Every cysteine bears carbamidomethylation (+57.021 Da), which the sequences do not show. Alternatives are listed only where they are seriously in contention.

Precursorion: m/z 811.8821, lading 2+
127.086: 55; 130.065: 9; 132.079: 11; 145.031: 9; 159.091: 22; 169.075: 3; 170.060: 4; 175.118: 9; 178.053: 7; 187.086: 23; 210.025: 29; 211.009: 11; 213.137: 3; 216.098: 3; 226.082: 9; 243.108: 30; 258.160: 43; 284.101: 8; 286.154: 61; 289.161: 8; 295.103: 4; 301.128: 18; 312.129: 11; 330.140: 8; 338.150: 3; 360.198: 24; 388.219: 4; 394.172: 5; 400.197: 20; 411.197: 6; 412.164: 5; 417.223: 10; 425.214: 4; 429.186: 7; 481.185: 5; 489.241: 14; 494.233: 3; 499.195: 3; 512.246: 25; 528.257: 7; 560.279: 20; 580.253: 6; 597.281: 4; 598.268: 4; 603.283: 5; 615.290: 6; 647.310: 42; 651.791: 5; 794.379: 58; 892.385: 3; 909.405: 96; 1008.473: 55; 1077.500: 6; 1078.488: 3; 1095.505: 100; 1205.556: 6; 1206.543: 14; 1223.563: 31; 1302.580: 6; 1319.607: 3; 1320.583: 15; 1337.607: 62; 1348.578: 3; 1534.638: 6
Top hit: VWNQSVDFSAEANR
Estimated confidence: almost certain
Monoisotopic mass: 1621.7485 Da
Bond coverage: 12 of 13
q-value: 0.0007
Precursor neutral mass: 1621.750 Da
Order not fixed by the main ion series: V1-W2
Peak annotations: 175.118 is y1, 289.161 is y2, 360.198 is y3, 489.241 is y4, 560.279 is y5, 647.310 is y6, 794.379 is y7, 909.405 is y8, 1008.473 is y9, 1095.505 is y10, 1223.563 is y11, 1337.607 is y12, 286.154 is b2, 400.197 is b3, 528.257 is b4, 615.290 is b5, 892.385 is y8-NH3, 1077.500 is y10-H2O, 1078.488 is y10-NH3, 1205.556 is y11-H2O, 1206.543 is y11-NH3, 603.283 is y11-H2O(2+), 1319.607 is y12-H2O, 1320.583 is y12-NH3, 597.281 is b5-H2O, 258.160 is a2, 216.098 is int. QS, 243.108 is int. NQ, 301.128 is int. WN, 312.129 is int. NQS-H2O, 330.140 is int. NQS, 429.186 is int. WNQ, 159.091 is W immonium

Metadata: Origin (species): Arabidopsis thaliana. Protease: trypsin.